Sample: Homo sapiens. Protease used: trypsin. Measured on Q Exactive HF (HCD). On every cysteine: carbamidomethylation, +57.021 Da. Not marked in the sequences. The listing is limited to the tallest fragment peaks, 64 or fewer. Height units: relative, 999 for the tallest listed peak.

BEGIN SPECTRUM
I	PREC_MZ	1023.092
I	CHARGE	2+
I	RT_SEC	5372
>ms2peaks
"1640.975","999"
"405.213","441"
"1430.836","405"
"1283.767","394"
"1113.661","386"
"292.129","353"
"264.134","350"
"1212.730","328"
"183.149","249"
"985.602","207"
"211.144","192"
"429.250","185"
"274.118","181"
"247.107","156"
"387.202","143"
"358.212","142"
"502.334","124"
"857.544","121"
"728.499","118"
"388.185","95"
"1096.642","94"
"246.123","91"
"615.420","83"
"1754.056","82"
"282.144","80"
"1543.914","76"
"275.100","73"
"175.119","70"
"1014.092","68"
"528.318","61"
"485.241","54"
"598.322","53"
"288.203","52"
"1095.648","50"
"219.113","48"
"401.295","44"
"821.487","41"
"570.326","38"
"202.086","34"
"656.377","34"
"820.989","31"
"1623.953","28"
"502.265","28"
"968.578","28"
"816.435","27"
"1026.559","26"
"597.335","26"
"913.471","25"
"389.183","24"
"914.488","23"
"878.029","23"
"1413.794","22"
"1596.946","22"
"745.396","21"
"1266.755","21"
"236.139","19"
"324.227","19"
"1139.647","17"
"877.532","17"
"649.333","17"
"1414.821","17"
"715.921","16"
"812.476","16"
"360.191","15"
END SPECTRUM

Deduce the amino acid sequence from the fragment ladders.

Precursor at m/z 1023.092 and 2+, hence neutral mass 2044.169 Da.

Reading from the C-terminal end, the y series starts at water plus a proton (19.018):
y1 175.119: +156.101 = R
y2 288.203: +113.084 = L/I
y4 502.334: +214.131 = a gap, perhaps L/I + T
y5 615.420: +113.086 = L/I
y6 728.499: +113.079 = L/I
y7 857.544: +129.045 = E
y8 985.602: +128.058 = Q
y9 1113.661: +128.059 = Q
y10 1212.730: +99.069 = V
y11 1283.767: +71.037 = A
y12 1430.836: +147.069 = F
y13 1543.914: +113.078 = L/I
y14 1640.975: +97.061 = P
y15 1754.056: +113.081 = L/I
MH+ exceeds the last y ion by 291.12, corresponding to a gap, perhaps Q + Y

With a proton (1.007) as the starting point, the b ladder from the N-terminus reads:
b2 292.129: +291.122 = a gap, perhaps Q + Y
b3 405.213: +113.084 = L/I
b4 502.265: +97.052 = P

These steps get as far as <291.122>LPLFAVQQELL<214.131>LR, leaving the gaps open. Mass does not tell L from I, so L stands for either.

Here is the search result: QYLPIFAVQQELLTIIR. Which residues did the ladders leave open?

291.122 Da is QY, whose residues add up to 291.122.
214.131 Da is TI, whose residues add up to 214.132.
Peptide mass: 2044.172 Da (calculated).

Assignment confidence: 0.99
Labelled peaks: y_14 = 1640.975 | b_3 = 405.213 | y_12 = 1430.836 | y_11 = 1283.767 | y_9 = 1113.661 | b_2 = 292.129 | a_2 = 264.134 | y_10 = 1212.730 | internal-LP-CO = 183.149 | y_8 = 985.602 | internal-LP = 211.144 | internal-PIFA = 429.250 | b_2-H2O = 274.118 | b_3-H2O = 387.202 | internal-PIF = 358.212 | y_4 = 502.334 | y_7 = 857.544 | y_6 = 728.499 | b_3-NH3 = 388.185 | y_9-NH3 = 1096.642 | y_5 = 615.420 | y_15 = 1754.056 | y_13 = 1543.914 | b_2-NH3 = 275.100 | y_1 = 175.119 | prec-H2O++ = 1014.092 | internal-PIFAV = 528.318 | b_4-NH3 = 485.241 | b_5-NH3 = 598.322 | y_2 = 288.203 | y_9-H2O = 1095.648 | internal-FA = 219.113 | y_14++ M+1 = 821.487 | internal-PIFAVQ = 656.377 | y_14++ = 820.989 | y_14-NH3 = 1623.953 | b_4 = 502.265 | y_8-NH3 = 968.578 | b_7-NH3 = 816.435 | b_5-H2O = 597.335 | y_15++ M+1 = 878.029 | b_6-NH3 = 745.396 | internal-LPI = 324.227 | y_15++ = 877.532 | y_12++ = 715.921 | y_14-NH3++ = 812.476